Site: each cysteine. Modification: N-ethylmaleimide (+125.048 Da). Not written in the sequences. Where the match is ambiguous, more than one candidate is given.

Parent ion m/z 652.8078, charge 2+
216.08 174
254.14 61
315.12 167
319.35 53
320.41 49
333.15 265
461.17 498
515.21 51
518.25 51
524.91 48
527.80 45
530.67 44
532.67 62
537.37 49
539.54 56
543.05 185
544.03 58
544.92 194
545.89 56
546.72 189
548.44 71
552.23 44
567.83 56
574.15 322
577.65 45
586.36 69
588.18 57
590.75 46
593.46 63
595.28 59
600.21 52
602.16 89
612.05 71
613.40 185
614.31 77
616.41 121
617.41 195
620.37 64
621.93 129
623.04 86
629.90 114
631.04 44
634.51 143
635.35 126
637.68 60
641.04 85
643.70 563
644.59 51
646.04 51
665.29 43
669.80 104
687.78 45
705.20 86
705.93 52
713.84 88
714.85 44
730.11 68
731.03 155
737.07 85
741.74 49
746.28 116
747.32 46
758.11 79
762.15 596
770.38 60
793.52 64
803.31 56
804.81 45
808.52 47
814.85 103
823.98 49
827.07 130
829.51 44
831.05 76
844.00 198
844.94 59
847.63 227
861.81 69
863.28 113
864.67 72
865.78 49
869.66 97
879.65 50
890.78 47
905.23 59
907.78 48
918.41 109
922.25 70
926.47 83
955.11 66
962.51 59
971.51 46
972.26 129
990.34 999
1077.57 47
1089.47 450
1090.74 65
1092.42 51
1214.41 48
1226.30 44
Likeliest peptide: TNVCGMIQGTR (0.99)
Chemical formula: C52H89N17O18S2
Error: -0.2 ppm
Share of listed intensity explained: 46%
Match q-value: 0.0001
Protein's organism: Mus musculus
Neutral mass: 1303.601 Da
Order taken from the database: G9-R11
Labelled peaks: {"216.08": "b2", "315.12": "b3", "333.15": "y3", "461.17": "y4", "543.05": "b4", "544.03": "b4+i", "574.15": "y5", "600.21": "b5", "602.16": "y10²⁺", "643.70": "prec-H2O²⁺", "705.20": "y6", "731.03": "b6", "762.15": "y7", "827.07": "b7-NH3", "844.00": "b7", "844.94": "b7+i", "972.26": "b8", "990.34": "y8", "1089.47": "y9"}

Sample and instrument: Digestion enzyme: trypsin. Spectra were recorded on Orbitrap Fusion Lumos using CID fragmentation. Expect fragment mass errors of up to 0.5 m/z.